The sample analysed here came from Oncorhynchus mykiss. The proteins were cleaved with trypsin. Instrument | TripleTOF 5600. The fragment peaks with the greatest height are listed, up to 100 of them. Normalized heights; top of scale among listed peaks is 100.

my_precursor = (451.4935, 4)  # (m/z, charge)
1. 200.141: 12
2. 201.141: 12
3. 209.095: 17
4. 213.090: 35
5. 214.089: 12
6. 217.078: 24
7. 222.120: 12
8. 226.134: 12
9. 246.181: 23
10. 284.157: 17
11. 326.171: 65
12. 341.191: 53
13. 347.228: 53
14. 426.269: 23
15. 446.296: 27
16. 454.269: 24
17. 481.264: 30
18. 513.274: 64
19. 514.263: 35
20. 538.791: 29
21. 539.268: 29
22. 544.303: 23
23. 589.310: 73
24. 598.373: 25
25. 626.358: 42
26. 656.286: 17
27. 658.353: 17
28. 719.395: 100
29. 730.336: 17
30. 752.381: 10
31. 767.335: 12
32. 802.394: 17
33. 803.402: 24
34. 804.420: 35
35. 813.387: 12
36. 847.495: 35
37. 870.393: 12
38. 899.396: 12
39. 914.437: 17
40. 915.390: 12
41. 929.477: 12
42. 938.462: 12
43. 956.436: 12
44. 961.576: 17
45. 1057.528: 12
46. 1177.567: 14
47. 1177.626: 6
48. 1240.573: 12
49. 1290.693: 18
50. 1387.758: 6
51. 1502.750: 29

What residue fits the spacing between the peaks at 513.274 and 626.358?
Measured gap 113.084 versus residue mass 113.084: a match to leucine or isoleucine (L/I).

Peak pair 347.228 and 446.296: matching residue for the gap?
The match is valine (V): gap 99.068, residue mass 99.068.

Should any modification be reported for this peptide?
No, nothing to report.

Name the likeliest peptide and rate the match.
TAKPDITDNKDGTVTVK
Confidence: 99%
Other contenders: n/a

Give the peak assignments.
200.141 [internal AK]; 213.090 [internal PD]; 246.181 [y2]; 284.157 [b3-NH3]; 326.171 [internal PDI]; 347.228 [y3]; 446.296 [y4]; 454.269 [internal KPDI]; 481.264 [y9 2+]; 513.274 [b5]; 538.791 [y10 2+]; 544.303 [y15 3+]; 589.310 [y11 2+]; 626.358 [b6]; 719.395 [y7]; 847.495 [y8]; 938.462 [b9-H2O]; 1177.626 [y11]; 1290.693 [y12]; 1502.750 [y14]

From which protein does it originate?
Filamin A (flna, A0A8C7P4Z3), residues 1722 to 1738; it is shared, with other genes numbering 7.